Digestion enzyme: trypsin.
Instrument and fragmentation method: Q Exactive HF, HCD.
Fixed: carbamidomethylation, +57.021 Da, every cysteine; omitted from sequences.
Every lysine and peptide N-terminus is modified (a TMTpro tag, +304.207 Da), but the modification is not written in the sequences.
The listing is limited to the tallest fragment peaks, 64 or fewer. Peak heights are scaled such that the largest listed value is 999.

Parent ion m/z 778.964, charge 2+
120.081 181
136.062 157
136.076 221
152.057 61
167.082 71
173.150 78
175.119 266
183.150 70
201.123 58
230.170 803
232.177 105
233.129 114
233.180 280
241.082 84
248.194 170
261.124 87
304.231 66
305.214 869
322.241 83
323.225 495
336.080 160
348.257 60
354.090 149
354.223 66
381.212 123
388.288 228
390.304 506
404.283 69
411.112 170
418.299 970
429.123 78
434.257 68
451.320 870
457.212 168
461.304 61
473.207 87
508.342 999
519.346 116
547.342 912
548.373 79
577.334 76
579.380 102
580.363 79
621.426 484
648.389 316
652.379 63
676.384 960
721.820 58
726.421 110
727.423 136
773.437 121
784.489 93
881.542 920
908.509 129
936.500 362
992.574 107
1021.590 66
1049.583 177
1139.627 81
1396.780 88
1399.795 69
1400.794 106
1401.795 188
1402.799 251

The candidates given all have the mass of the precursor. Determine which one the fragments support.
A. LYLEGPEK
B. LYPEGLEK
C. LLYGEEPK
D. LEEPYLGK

Selected: D, LEEPYLGK. b and y ions matched to peaks: 4 for A, 4 for B, 4 for C and 12 for D.

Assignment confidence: confident
Ion assignments: 451.320 y1, 508.342 y2, 621.426 y3, 784.489 y4, 881.542 y5, 1139.627 y7, 418.299 b1, 547.342 b2, 676.384 b3, 773.437 b4, 936.500 b5, 1049.583 b6, 992.574 y6-H2O, 390.304 a1, 519.346 a2, 648.389 a3, 908.509 a5, 1021.590 a6, 233.129 int. PY-CO, 261.124 int. PY, 136.076 immonium Y, 305.214 whole tag